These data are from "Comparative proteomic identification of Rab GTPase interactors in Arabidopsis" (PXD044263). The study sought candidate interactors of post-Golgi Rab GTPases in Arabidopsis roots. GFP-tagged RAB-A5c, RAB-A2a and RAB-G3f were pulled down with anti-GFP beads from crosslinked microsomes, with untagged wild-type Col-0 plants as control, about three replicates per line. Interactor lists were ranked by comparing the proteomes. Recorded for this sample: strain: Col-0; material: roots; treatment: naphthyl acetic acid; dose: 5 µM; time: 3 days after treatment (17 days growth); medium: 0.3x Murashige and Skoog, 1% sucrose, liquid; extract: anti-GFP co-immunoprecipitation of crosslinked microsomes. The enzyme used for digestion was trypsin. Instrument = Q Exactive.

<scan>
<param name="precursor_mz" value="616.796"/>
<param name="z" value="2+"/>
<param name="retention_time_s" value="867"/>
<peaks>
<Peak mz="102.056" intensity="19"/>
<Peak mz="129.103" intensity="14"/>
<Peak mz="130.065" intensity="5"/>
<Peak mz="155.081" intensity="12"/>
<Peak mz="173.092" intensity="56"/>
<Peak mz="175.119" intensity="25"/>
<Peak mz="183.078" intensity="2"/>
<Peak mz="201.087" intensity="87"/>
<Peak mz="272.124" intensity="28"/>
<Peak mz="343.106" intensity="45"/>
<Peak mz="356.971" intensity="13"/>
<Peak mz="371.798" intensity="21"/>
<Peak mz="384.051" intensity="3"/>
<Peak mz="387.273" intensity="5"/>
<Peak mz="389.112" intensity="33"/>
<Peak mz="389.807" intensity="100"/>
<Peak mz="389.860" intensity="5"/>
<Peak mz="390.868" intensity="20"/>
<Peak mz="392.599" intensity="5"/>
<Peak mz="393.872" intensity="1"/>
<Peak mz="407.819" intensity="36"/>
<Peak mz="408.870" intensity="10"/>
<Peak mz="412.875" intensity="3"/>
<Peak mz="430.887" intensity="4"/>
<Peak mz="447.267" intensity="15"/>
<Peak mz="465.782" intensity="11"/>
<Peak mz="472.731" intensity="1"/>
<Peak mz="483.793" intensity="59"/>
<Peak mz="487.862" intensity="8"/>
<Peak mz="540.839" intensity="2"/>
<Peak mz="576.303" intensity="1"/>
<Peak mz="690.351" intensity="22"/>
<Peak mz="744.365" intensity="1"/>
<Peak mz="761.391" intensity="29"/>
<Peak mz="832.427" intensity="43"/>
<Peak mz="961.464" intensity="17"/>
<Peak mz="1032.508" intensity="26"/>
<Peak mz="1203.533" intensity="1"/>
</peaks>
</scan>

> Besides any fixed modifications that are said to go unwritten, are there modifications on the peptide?
Modifications to report: none.

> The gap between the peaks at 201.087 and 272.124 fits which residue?
The gap amounts to 71.037; the matching residue is alanine (A) at residue mass 71.037.

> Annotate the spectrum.
175.119 (y(1)), 447.267 (y(4)), 576.303 (y(5)), 690.351 (y(6)), 761.391 (y(7)), 832.427 (y(8)), 961.464 (y(9)), 1032.508 (y(10)), 201.087 (b(2)), 272.124 (b(3)), 744.365 (y(7)-NH3), 472.731 (y(9)-NH3++), 183.078 (b(2)-H2O), 173.092 (a(2)), 102.056 (immonium E)

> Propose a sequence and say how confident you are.
AEAEAANESGKR, 99%

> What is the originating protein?
ATP:AMP phosphotransferase (AT9943_LOCUS22941, A0A7G2FIH1), residues 298 to 309 (not unique: other genes encoding it, 5).

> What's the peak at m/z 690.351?
m/z 690.351 corresponds to y(6), i.e. the last 6 residues (NESGKR), charge 1+.

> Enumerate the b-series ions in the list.
b2 and b3.